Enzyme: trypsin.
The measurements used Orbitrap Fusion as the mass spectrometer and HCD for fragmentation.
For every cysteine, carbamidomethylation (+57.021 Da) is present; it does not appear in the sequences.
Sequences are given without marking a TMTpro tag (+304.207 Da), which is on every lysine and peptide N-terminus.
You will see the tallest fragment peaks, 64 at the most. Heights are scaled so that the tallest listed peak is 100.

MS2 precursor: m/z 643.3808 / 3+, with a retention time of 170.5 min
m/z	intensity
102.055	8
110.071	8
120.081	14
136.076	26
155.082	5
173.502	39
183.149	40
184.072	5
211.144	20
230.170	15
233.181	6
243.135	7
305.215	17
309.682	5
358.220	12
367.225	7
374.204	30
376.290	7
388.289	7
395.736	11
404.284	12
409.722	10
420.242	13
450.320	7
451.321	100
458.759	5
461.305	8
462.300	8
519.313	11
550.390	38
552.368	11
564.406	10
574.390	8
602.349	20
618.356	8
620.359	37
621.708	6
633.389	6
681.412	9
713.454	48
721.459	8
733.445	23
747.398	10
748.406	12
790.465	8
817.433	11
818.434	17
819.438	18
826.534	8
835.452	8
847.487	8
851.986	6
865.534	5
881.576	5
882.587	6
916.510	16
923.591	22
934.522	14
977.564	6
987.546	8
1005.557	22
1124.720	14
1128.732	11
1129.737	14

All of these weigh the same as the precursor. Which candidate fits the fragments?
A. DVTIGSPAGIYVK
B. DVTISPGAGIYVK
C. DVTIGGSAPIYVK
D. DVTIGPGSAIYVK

C
The matched b and y ions number 9 for A, 8 for B, 14 for C and 9 for D.

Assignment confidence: very strong, 99%
Peak annotations: 451.321 y1, 713.454 y3, 183.149 internal PI-CO, 550.390 y2, 620.359 b3, 136.076 Imm-Y, 733.445 b4, 923.591 y5, 1005.557 b8, 211.144 internal PI, 602.349 b3-H2O, 305.215 tag ion, 916.510 b7-H2O, 934.522 b7, 420.242 b1, 519.313 b2, 790.465 b5, 462.300 y5^2+, 826.534 y4, 987.546 b8-H2O, 847.487 b6, 977.564 a8
Probable second peptide in the scan: NAQEALEAIETK (3+), giving 552.368 y2, 618.356 b3, 681.412 y3, 747.398 b4, 818.434 b5, 865.534 y5